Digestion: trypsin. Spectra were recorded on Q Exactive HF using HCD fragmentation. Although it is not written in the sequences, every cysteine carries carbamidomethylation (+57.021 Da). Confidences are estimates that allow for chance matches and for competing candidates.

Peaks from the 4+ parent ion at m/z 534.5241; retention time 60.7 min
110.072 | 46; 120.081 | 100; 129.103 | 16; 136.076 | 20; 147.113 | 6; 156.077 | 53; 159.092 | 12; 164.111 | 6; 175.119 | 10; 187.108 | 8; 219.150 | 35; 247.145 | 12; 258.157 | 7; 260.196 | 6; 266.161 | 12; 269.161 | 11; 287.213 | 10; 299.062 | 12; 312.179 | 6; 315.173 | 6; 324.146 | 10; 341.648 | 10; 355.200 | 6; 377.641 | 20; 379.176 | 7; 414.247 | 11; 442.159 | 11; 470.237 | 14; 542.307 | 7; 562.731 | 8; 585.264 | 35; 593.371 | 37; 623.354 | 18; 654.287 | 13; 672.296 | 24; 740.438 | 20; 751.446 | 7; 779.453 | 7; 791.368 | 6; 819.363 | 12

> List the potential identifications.
RTPDDSFLEWHKPASVLH, probability 99%

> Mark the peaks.
110.072 H immonium | 120.081 F immonium | 156.077 y1 | 159.092 W immonium | 187.108 internal SV | 258.157 b2 | 266.161 internal HK | 269.161 y2 | 312.179 y6^2 | 324.146 internal WH | 355.200 internal PASV | 470.237 b4 | 585.264 b5 | 623.354 y6 | 654.287 b6-H2O | 672.296 b6 | 751.446 y7 | 791.368 a7 | 819.363 b7

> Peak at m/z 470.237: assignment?
m/z 470.237 = b4; the first 4 residues (RTPD), charge 1+.

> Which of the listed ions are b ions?
b2, b4, b5, b6 and b7.